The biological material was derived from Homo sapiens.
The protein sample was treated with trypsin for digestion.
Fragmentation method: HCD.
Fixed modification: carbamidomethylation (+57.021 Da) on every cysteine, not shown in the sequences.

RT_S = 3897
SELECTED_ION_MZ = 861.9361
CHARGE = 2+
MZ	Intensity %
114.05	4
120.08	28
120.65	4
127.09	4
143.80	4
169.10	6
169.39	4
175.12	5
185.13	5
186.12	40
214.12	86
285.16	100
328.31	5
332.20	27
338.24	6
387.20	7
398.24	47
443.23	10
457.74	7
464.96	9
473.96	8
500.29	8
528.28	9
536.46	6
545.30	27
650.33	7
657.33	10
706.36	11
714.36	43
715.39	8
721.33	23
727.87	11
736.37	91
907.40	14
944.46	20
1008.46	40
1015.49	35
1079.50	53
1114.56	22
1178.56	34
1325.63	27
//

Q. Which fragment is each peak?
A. y3 +GQK at 332.20, y6 +NM(ox)Q at 721.33, y7 +W at 907.40, y8 +T at 1008.46, y9 +A at 1079.50, y10 +V at 1178.56, y11 +F at 1325.63, b2 +NV at 214.12, b3 +A at 285.16, b4 +L at 398.24, b5 +F at 545.30, y4-17 at 443.23, y6-64 at 657.33, y8-64 at 944.46, y10-64 at 1114.56, b5-17 at 528.28, a2 at 186.12, int AL at 185.13, Imm-F at 120.08

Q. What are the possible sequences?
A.
- NVALFVATWNM(ox)QGQK, very strong

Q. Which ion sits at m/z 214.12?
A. m/z 214.12, ion b2, the first 2 residues (NV), charge 1+.

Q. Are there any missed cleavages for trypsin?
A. No, none.

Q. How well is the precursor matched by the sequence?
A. The theoretical value, m/z 861.9352, yields a relative error of +1.0 ppm.